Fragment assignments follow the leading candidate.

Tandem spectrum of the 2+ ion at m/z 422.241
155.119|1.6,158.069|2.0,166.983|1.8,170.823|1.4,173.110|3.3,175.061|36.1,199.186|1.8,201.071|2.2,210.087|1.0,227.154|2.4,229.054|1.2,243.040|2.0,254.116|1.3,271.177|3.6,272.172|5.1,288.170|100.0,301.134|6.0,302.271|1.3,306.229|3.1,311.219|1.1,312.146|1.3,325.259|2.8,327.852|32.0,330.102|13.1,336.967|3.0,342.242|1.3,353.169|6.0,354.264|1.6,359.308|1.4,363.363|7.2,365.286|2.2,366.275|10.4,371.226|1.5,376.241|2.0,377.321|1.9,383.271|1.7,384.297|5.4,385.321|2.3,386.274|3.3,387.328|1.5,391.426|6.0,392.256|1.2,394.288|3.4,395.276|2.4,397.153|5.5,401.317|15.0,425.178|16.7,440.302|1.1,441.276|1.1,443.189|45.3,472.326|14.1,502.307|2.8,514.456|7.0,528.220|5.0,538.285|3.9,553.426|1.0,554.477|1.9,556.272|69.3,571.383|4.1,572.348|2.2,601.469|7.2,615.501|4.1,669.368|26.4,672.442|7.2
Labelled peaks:
- y4, 472.326
- y5 +V, 571.383
- b4, 443.189
- b5 +L, 556.272
- y2-NH3, 271.177
- y3-H2O, 383.271
- b4-H2O, 425.178
Sequence: [Formyl]-M[Oxidation]PVALLR
ID confidence: likely, 80%
Alternative assignments: PVDMLLR, long shot, 5%; something unlisted, long shot, 15%
Another sequence also explains some of the peaks.

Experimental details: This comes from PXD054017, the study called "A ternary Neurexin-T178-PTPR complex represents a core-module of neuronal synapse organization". Species listed for the study: Mus musculus and Rattus norvegicus. Sample details: material: brain membrane fraction; treatment: affinity purification with anti-XKR6; method: Orbitrap Elite, CID top10. The digestion used trypsin.